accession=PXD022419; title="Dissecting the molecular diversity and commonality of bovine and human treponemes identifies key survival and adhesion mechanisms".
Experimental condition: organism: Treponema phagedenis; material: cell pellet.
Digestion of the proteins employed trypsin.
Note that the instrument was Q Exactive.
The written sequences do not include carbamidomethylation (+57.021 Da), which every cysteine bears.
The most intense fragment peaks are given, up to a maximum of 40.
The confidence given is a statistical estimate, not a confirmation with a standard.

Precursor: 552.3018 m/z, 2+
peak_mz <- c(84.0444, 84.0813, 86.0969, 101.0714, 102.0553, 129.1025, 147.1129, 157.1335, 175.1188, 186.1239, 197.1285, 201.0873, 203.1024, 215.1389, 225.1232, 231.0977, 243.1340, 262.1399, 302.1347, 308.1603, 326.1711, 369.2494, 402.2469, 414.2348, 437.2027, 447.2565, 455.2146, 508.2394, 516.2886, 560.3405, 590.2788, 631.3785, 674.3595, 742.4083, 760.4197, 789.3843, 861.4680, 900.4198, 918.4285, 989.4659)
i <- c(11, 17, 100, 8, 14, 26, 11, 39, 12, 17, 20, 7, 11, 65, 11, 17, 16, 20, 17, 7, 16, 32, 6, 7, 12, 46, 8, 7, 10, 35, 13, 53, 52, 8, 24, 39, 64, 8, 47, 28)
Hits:
1. ELTEAIGKDK, secure, 99%
Bonds covered: 7 of 9
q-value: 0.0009
Protein match: ABC transporter substrate-binding protein (FUT82_09415, A0A0B7GXI0)
Protein positions: 44-53
Order not shown by the fragments: E1-L2, G7-K8
Fragment annotation: y1+ (147.11), y2+ (262.14), y4+ (447.26), y5+ (560.34), y6+ (631.38), y7+ (760.42), y8+ (861.47), b2+ (243.13), y1-H2O+ (129.10), y7-H2O+ (742.41), b2-H2O+ (225.12), b3-H2O+ (326.17), b4-H2O+ (455.21), a1+ (102.06), a2+ (215.14), internal-GK (186.12), internal-EA (201.09), internal-TE-CO (203.10), internal-TE (231.10), internal-TEA (302.13), internal-IGKD (414.23), E-H2O immonium (84.04), K-NH3 immonium (84.08), L/I immonium (86.10)
Likely interfering peptide: IAEDGTNNIR, charge 2, m/z 551.78; its peaks: y1+ (175.12), y3+ (402.25), y4+ (516.29), y6+ (674.36), y7+ (789.38), y8+ (918.43), y9+ (989.47)